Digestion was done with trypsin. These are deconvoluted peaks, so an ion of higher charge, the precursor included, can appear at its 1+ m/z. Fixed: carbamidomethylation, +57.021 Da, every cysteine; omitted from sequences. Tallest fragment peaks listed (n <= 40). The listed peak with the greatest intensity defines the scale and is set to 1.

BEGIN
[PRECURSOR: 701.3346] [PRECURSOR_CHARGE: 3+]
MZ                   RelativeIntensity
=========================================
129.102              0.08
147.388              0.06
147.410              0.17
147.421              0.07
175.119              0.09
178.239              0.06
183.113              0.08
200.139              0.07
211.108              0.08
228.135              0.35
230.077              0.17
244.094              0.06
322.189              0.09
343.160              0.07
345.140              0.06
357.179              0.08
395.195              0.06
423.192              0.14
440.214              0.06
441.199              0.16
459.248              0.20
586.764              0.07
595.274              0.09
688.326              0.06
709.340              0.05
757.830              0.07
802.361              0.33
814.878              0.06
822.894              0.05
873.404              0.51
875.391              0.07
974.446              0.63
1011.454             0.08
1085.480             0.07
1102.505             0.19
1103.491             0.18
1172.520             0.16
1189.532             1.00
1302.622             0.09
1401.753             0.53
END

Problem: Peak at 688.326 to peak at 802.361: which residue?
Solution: Gap 114.035: asparagine (N), residue mass 114.043.

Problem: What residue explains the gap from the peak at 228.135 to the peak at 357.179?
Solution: It works out to 129.044, which fits glutamate (E) (residue mass 129.043).

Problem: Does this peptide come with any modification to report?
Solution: None.

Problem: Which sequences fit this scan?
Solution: LNETIDNLSQTANNDHFR - 99%

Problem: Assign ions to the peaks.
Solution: y1 175.119, y2 322.189, y3 459.248, y5 688.326, y6 802.361, y7 873.404, y8 974.446, y9 1102.505, y10 1189.532, y10++ 595.274, y11 1302.622, y14++ 822.894, b2 228.135, b3 357.179, y9-NH3 1085.480, y10-NH3 1172.520, y10-NH3++ 586.764, y13-NH3++ 757.830, b2-NH3 211.108, b4-H2O 440.214, b4-NH3 441.199, a2 200.139, int. DN 230.077, int. NE 244.094, int. IDN 343.160, int. NET 345.140

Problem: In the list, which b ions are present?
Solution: b2 and b3.

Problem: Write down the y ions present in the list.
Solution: y1, y2, y3, y5, y6, y7, y8, y9, y10, y11 and y14.